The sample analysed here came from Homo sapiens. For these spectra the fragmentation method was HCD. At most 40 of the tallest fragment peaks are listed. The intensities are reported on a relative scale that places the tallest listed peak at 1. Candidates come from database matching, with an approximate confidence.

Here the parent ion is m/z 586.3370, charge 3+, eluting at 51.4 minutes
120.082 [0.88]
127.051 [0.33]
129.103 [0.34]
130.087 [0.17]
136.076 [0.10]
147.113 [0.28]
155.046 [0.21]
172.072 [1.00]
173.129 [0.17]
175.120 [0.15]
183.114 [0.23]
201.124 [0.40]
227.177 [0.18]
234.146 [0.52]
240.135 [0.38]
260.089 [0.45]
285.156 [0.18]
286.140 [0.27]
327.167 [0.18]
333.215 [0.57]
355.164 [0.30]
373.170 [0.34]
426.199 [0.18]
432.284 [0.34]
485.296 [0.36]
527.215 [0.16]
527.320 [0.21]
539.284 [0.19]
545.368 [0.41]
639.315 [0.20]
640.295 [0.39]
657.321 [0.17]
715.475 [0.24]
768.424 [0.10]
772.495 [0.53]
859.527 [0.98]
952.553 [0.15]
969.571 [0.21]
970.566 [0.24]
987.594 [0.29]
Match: GNLSGDLLQSGGLLVVSK
Assignment confidence: 99%
Close rivals: nothing close
Chemical formula: C76H133N21O26
Calculated monoisotopic mass: 1755.9731 Da
Explained intensity: 78%
Backbone bonds with an ion: 12 of 17
Protein's organism: Homo sapiens
Precursor neutral mass: 1755.989 Da
Peak assignments:
129.103 y1-H2O
130.087 y1-NH3
147.113 y1
155.046 b2-NH3
172.072 b2
173.129 int(LS-CO)
183.114 int(LS-H2O)
201.124 int(LS)
227.177 int(LL)
234.146 y2
260.089 int(SGD)
285.156 b3
286.140 int(GDL)
333.215 y3
355.164 b4-NH3
373.170 int(LSGD)
432.284 y4
485.296 y10-H2O++
527.215 b6-NH3
545.368 y5
639.315 b7-H2O
640.295 b7-NH3
657.321 b7
715.475 y7
772.495 y8
859.527 y9
969.571 y10-H2O
970.566 y10-NH3
987.594 y10